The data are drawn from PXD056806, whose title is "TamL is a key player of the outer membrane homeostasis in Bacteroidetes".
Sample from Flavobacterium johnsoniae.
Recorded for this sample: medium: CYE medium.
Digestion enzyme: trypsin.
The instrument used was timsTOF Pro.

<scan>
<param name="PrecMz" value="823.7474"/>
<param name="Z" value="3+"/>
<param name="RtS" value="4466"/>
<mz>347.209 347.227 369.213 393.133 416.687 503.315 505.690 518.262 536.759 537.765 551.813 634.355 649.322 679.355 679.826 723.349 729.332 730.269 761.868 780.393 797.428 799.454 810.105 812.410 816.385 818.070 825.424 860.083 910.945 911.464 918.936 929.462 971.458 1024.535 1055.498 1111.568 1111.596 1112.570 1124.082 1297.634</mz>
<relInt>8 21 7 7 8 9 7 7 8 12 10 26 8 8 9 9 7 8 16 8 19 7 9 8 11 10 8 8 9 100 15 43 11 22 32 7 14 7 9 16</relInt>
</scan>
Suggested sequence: VDDTKADALGSVGESLNYMGVSLK [highly likely]
Modified residues: none
Chemical formula: C105H173N27O39S
Monoisotopic mass: 2468.2105 Da
Mass error: +4.0 ppm
Bonds covered: 10 of 23
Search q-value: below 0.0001
Precursor neutral mass: 2468.220 Da
Order taken from the database: V1-A8, G10-V12, G13-E14, G20-V21, S22-K24
Assigned peaks:
347.227,y3
503.315,y5
634.355,y6
649.322,y12++
679.826,b14++
723.349,b15++
761.868,y15-H2O++
780.393,y7-NH3
797.428,y7
816.385,b8
818.070,parent-NH3+++
911.464,y8
929.462,b9
1024.535,y9
1055.498,b11-H2O
1111.568,y10
1112.570,y10 M+1
1297.634,y12